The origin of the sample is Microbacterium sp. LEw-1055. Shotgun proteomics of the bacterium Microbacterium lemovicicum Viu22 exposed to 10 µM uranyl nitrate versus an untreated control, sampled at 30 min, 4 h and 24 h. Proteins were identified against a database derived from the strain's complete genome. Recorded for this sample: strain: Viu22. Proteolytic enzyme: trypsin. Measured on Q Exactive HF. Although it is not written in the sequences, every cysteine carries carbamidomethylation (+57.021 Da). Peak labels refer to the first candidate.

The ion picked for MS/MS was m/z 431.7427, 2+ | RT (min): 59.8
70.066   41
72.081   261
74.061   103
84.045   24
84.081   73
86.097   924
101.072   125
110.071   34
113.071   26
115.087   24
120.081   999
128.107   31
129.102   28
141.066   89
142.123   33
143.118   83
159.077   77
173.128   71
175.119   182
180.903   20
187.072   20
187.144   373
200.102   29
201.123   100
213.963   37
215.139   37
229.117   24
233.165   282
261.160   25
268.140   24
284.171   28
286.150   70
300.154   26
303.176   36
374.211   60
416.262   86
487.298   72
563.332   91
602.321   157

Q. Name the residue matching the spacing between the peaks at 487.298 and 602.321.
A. With a residue mass of 115.027, aspartate (D) matches the gap of 115.023.

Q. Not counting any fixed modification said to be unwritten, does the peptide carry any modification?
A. Nope.

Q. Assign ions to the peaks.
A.
m/z 175.119: y1 +R
m/z 303.176: y2 +Q
m/z 374.211: y3 +A
m/z 487.298: y4 +L
m/z 602.321: y5 +D
m/z 261.160: b2 +FL
m/z 286.150: y2-NH3
m/z 233.165: a2
m/z 200.102: internal AQ
m/z 201.123: internal LD-CO
m/z 229.117: internal LD
m/z 300.154: internal DLA
m/z 84.045: Imm-Q-NH3
m/z 86.097: Imm-L/I
m/z 101.072: Imm-Q
m/z 120.081: Imm-F

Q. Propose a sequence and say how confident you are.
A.
- FLDLAQR: 0.98

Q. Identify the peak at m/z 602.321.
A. At m/z 602.321: y5, corresponding to the last 5 residues (DLAQR), charge 1+.

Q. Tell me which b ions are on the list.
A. b2.

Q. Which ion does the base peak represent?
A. The signal at m/z 120.081 corresponds to Imm-F, namely the immonium ion of phenylalanine.

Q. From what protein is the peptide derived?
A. 2-methylcitrate dehydratase (NS220_11020, A0A147EW24, Microbacterium testaceum), residues 471 to 477.